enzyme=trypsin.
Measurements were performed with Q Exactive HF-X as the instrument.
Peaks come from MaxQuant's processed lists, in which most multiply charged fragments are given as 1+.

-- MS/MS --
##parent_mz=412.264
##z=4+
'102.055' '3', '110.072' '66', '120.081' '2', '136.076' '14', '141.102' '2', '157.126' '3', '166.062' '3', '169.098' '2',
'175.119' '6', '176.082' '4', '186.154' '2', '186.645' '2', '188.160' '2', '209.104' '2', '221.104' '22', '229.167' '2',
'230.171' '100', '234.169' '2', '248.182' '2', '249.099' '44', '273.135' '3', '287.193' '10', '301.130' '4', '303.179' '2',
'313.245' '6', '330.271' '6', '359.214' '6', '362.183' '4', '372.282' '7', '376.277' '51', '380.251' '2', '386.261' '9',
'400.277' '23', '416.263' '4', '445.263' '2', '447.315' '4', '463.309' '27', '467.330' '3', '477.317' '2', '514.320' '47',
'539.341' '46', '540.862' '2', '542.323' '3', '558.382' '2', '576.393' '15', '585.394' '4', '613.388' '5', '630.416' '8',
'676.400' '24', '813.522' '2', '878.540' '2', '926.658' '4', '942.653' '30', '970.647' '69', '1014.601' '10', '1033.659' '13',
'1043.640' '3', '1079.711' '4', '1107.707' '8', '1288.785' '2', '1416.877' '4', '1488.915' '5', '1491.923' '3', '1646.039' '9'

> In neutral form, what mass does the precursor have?
1645.027 Da, the result of (m/z minus 1.00728) times 4.

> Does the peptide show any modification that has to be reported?
Yes. Reportable: a TMT 6/10/11-plex tag on the N-terminus, a TMT 6/10/11-plex tag on K5 and a TMT 6/10/11-plex tag on K8.

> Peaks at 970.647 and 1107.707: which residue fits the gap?
The observed gap, 137.060, agrees with the residue mass of histidine (H), 137.059.

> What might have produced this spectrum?
(tmt)-GLNVK(tmt)HYK(tmt), probability 99%

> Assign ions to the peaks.
y1 = 376.277; y2 = 539.341; y3 = 676.400; y4 = 1033.659; y6^3+ = 416.263; b1 = 287.193; b2 = 400.277; b3 = 514.320; b4 = 613.388; b5 = 970.647; b6 = 1107.707; b5-NH3^2+ = 477.317; a2 = 372.282; a4 = 585.394; a5 = 942.653; a6 = 1079.711; prec = 1646.039; int. HY-CO = 273.135; int. HY = 301.130; immonium H = 110.072; immonium Y = 136.076; cleaved tag = 230.171

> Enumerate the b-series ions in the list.
b1, b2, b3, b4, b5 and b6.

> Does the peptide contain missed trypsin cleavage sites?
The chain stayed uncut after K5, which makes 1.